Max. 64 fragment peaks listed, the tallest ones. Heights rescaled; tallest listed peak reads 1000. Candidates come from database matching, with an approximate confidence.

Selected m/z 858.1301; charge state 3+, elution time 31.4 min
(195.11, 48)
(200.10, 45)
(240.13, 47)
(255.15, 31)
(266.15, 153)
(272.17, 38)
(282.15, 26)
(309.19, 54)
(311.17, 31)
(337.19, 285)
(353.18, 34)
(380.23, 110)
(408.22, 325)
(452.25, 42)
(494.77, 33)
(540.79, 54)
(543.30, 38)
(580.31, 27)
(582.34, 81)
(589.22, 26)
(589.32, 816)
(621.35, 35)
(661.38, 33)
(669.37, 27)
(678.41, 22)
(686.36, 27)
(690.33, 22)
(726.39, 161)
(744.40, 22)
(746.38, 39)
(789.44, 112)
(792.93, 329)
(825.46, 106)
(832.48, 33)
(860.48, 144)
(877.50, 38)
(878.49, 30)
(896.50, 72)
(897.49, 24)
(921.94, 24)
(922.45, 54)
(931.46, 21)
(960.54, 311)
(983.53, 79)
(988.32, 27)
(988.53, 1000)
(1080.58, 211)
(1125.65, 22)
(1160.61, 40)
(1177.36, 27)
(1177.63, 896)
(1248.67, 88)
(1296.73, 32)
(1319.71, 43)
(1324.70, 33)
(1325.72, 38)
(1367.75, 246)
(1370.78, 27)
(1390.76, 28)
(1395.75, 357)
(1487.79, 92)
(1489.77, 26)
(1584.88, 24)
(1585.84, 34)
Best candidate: (cam)-AAPRPAPAAQPPAAAPPSAVGSPAAAPR
How sure: fair
Other possibilities: none in contention
Measured neutral mass: 2571.368 Da
Annotated peaks:
195.11: int. PP
200.10: b(2)
240.13: int. APA
255.15: y(2)-NH3
266.15: int. PAP
272.17: y(2)
282.15: int. PPS
311.17: int. APAA
337.19: int. PAPA
353.18: int. APPS
408.22: int. PAPAA
452.25: int. PPSAV
494.77: b(10)++
540.79: y(12)++
543.30: b(11)++
580.31: y(13)-H2O++
582.34: y(6)
589.32: y(13)++
621.35: b(6)
669.37: y(7)
726.39: y(8)
744.40: y(17)++
789.44: b(8)
792.93: y(18)++
825.46: y(9)
832.48: a(9)
860.48: b(9)
878.49: y(10)-H2O
896.50: y(10)
960.54: a(10)
983.53: y(11)
988.53: b(10)
1080.58: y(12)
1160.61: y(13)-NH3
1177.63: y(13)
1248.67: y(14)
1319.71: y(15)
1367.75: a(15)
1395.75: b(15)
1487.79: y(17)

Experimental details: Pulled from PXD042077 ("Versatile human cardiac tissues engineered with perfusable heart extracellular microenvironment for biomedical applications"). In terms of species, the sample is from Sus scrofa domesticus. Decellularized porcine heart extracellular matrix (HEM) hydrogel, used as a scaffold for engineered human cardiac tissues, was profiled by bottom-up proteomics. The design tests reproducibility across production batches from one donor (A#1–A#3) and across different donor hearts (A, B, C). Conditions of this sample: material: decellularized heart extracellular matrix hydrogel. Enzyme used for proteolysis: trypsin. The instrument in this experiment was Q Exactive HF; ions were fragmented by HCD.